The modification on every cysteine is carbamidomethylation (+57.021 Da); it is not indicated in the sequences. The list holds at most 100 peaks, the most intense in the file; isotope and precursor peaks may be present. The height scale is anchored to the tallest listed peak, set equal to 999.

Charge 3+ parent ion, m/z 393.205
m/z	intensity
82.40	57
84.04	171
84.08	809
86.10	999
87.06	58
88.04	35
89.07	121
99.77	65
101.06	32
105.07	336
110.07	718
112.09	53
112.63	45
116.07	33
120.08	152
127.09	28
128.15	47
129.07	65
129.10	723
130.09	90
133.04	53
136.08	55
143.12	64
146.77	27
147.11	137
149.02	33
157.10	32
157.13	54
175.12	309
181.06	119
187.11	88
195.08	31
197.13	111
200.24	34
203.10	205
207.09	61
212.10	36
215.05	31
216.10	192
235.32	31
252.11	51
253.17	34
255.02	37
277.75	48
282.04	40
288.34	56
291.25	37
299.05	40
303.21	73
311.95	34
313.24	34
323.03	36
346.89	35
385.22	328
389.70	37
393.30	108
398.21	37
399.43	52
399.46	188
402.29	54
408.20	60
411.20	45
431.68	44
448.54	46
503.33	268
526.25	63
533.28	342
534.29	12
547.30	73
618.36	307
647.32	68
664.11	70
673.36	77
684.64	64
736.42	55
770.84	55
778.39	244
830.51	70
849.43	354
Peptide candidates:
  SQIACDTVKR, secure, 99%
Molecular formula: C47H84N16O17S
Calculated monoisotopic mass: 1176.5921 Da
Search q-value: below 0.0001
Ion assignments: {"175.12": "y1", "303.21": "y2", "402.29": "y3", "503.33": "y4", "618.36": "y5", "778.39": "y6", "389.70": "y6(2+)", "849.43": "y7", "216.10": "b2", "84.04": "immonium Q-NH3", "84.08": "immonium K-NH3", "86.10": "immonium L/I", "88.04": "immonium D", "112.09": "immonium R-NH3", "133.04": "immonium C(cam)"}

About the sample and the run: Sample source (organism): Schistosoma mansoni. Recorded for this sample: material: esophageal fragment; time: adult, 45 days after mouse infection. The peptides result from digestion with trypsin.